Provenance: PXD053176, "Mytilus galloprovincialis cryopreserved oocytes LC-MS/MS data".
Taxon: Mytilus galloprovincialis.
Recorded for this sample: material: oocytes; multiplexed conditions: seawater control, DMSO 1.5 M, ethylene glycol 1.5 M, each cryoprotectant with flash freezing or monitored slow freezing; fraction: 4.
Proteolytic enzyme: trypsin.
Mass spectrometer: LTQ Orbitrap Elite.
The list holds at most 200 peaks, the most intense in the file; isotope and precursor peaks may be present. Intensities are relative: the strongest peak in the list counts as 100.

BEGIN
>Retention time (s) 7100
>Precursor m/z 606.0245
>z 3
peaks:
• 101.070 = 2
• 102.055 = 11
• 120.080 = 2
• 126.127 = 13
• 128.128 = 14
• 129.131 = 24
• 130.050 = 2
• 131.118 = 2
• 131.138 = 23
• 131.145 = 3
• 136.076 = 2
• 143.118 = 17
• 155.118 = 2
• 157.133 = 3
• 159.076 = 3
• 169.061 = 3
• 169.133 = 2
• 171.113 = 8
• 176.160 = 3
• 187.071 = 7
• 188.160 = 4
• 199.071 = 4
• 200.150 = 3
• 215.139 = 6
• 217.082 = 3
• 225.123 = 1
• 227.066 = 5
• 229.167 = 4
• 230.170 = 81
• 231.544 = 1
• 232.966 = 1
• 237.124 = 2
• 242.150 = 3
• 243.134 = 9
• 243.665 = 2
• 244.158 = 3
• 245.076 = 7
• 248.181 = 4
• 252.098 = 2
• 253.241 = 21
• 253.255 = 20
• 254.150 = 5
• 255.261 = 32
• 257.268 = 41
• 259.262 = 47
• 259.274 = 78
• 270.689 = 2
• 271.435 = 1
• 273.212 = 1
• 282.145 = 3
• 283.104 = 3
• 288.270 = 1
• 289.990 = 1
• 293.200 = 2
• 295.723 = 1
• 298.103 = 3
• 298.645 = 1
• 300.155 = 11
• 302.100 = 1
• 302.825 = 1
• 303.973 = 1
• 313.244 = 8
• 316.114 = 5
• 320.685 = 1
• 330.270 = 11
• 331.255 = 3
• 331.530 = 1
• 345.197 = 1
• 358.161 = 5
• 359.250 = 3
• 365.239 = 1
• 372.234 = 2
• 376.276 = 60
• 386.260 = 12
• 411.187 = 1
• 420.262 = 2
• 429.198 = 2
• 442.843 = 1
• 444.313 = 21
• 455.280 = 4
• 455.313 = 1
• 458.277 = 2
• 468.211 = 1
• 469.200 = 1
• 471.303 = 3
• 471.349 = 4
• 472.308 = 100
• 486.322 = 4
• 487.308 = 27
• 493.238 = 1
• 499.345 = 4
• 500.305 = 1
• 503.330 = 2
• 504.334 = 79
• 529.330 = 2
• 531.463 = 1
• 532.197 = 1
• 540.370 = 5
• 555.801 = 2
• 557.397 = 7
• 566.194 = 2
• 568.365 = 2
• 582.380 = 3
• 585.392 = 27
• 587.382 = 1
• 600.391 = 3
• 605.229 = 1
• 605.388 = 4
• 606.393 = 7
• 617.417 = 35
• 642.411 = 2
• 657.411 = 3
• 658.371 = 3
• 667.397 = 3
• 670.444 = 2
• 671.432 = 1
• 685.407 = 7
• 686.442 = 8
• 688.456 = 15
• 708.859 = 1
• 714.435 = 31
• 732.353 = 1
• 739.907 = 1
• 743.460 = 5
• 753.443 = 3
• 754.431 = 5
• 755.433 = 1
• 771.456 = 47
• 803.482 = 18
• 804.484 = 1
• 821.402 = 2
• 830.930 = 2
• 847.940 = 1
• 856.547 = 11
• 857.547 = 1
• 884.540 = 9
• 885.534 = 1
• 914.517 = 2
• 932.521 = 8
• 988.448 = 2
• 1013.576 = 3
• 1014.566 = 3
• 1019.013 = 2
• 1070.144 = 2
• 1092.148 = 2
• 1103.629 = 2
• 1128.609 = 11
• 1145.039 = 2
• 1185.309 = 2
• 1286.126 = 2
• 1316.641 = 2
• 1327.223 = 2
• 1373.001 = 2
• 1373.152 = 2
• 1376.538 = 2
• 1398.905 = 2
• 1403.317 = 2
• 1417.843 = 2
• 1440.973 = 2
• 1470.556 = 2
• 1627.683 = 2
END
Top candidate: NK(+229.16)LEGLEDALQK(+229.16) [99%]
Elemental formula: C74[13C]8H140N18[15N]2O25 | Precursor mass error: +0.5 ppm | Intensity explained: 65% | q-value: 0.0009 | Precursor neutral mass: 1815.052 Da | Residues whose order the peaks leave open: N1-K2
Peaks accounted for:
b2: 472.308
whole tag: 230.170
y2: 504.334
y1: 376.276
b5: 771.456
y3: 617.417
b4: 714.435
b3: 585.392
y2-NH3: 487.308
reporter ion: 129.131
reporter ion: 131.138
a2: 444.313
y5: 803.482
internal-GL-CO: 143.118
y4: 688.456
reporter ion: 128.128
reporter ion: 126.127
imm E: 102.055
internal-LEG: 300.155
a6: 856.547
b8: 1128.609
internal-LE: 243.134
b6: 884.540
y6: 932.521
a4: 686.442
internal-GL: 171.113
internal-ED: 245.076
internal-EG: 187.071
a3: 557.397
internal-LE-CO: 215.139
a5: 743.460
internal-EDA: 316.114
internal-LED: 358.161
b5-NH3: 754.431
internal-ED-H2O: 227.066
y2-H2O: 486.322
b2-NH3: 455.280
internal-K(+229.16)L: 471.349
y3-NH3: 600.391
y2-NH3++: 244.158
internal-EG-H2O: 169.061
internal-ED-CO: 217.082
b7: 1013.576
b5-H2O: 753.443
internal-EDA-H2O: 298.103
reporter ion: 131.145
internal-K(+229.16)LEG: 657.411
y1-NH3: 359.250
internal-LEG-H2O: 282.145
internal-LQ: 242.150
internal-EG-CO: 159.076
b3++: 293.200
y6-H2O: 914.517
internal-EGLE: 429.198
b3-NH3: 568.365
y4-H2O: 670.444
imm Q: 101.070
b8-H2O++: 555.801
y4-NH3: 671.432
internal-LE-H2O: 225.123
a6 iso1: 857.547
y5 iso1: 804.484
b5-NH3 iso1: 755.433